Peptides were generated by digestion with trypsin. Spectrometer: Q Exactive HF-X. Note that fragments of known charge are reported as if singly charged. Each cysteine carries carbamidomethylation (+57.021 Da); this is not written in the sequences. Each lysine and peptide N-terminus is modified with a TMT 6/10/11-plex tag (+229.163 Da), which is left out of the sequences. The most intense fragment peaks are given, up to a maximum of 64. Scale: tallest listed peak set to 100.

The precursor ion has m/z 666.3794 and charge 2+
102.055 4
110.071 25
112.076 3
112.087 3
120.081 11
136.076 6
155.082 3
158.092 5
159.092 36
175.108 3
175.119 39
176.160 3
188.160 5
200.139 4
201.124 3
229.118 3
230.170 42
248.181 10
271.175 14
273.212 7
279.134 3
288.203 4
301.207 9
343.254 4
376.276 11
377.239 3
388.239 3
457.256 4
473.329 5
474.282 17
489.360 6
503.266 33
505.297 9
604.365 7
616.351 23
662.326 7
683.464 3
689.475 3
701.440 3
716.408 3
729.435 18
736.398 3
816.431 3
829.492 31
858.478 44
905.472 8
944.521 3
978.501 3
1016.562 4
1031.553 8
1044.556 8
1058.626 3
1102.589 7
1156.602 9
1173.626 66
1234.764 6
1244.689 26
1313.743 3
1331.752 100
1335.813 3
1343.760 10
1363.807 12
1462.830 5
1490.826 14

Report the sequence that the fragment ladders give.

The precursor, m/z 666.3794 with charge state 2+, has neutral mass 1330.744 Da.

Stepping through the y ions from the C-terminus, beginning from water plus a proton (19.018):
y1 175.119: +156.101 = R
y2 288.203: +113.084 = L/I
y3 474.282: +186.079 = W
y5 716.408: +242.126 = possibly E + L/I (order not shown)
y6 829.492: +113.084 = L/I
y7 944.521: +115.029 = D
y8 1031.553: +87.032 = S
From the last y ion to the intact peptide (MH+): 300.20 = A with the terminal +229.16

b ladder, starting at 1.007 for a proton, read from the N-terminus:
b1 301.207: +300.200 = A with the terminal +229.16
b2 388.239: +87.032 = S
b3 503.266: +115.027 = D
b4 616.351: +113.085 = L/I
b5 729.435: +113.084 = L/I
b6 858.478: +129.043 = E
b7 1044.556: +186.078 = W
From the final b ion to the whole peptide (MH+ minus water): 269.18 = possibly L/I + R (order not shown)

The match is ASDLLEWIR (calculated mass 1330.745 Da). The steps do not tell L from I, so the letters chosen there are not shown by the ladders.

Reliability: 0.99
Fragment annotation:
- imm E, 102.06
- imm R-NH3, 112.09
- y1-NH3, 158.09
- imm W, 159.09
- y1, 175.12
- cleaved tag, 230.17
- y2-NH3, 271.18
- a1, 273.21
- y2, 288.20
- b1, 301.21
- b2, 388.24
- y3-NH3, 457.26
- y3, 474.28
- b3, 503.27
- b4, 616.35
- a5, 701.44
- y5, 716.41
- b5, 729.44
- y6, 829.49
- b6, 858.48
- y7, 944.52
- a7, 1016.56
- y8, 1031.55
- b7, 1044.56
- precursor, 1331.75